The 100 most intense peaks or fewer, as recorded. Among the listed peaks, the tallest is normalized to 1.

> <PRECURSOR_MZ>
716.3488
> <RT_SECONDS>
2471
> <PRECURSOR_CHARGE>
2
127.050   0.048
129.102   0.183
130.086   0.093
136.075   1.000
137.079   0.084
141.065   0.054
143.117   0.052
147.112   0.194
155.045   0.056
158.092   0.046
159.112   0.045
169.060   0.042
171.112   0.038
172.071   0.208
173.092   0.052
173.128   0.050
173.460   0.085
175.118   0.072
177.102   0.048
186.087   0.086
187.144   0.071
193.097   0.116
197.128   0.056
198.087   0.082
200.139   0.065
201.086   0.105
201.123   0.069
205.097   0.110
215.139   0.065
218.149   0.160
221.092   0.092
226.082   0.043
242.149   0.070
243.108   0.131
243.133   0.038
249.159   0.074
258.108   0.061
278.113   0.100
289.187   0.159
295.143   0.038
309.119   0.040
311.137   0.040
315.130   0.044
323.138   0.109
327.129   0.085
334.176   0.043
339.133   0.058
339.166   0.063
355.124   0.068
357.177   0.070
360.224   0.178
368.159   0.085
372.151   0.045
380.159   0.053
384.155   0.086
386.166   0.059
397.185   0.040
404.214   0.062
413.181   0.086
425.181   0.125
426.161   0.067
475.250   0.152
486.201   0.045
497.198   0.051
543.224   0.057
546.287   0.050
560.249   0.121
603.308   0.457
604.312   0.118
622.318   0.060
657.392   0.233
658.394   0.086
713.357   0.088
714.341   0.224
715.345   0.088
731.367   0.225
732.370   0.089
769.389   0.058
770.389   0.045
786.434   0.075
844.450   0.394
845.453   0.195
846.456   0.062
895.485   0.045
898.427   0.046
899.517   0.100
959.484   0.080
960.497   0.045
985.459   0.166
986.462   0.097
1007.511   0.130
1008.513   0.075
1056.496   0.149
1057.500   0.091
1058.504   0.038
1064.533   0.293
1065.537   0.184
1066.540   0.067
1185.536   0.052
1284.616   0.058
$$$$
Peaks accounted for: 147.112: y1 +K; 218.149: y2 +A; 289.187: y3 +A; 360.224: y4 +A; 475.250: y5 +D; 546.287: y6 +A; 603.308: y7 +G; 731.367: y8 +Q; 844.450: y9 +L; 1007.511: y10 +Y; 1064.533: y11 +G; 1284.616: y13 +GY; 205.097: b2 +FG; 368.159: b3 +Y; 425.181: b4 +G; 129.102: y1-H2O; 130.086: y1-NH3; 200.139: y2-H2O; 201.123: y2-NH3; 713.357: y8-H2O; 714.341: y8-NH3; 177.102: a2; 397.185: a4; 158.092: internal QG-CO; 186.087: internal QG; 193.097: internal GY-CO; 221.092: internal GY; 242.149: internal LQ; 258.108: internal ADA; 278.113: internal GYG; 315.130: internal GADA; 334.176: internal GYL; 372.151: internal QGAD; 384.155: internal YGY; 136.075: Y immonium; 137.079: Y immonium iso1; 604.312: y7 iso1; 715.345: y8-NH3 iso1; 732.370: y8 iso1; 845.453: y9 iso1; 846.456: y9 iso2; 1008.513: y10 iso1; 1065.537: y11 iso1; 1066.540: y11 iso2
Top hit: FGYGYLQGADAAAK
Probability: 99%
Theoretical neutral mass: 1430.6830 Da
Precursor error: +0.0 ppm
Backbone bonds with an ion: 13 of 13
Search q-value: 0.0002
Residues the ladder does not order: none

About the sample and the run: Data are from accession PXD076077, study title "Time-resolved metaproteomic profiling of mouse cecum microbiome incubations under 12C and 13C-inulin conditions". Protease used: trypsin. Note that the data were acquired on Orbitrap Fusion with HCD fragmentation.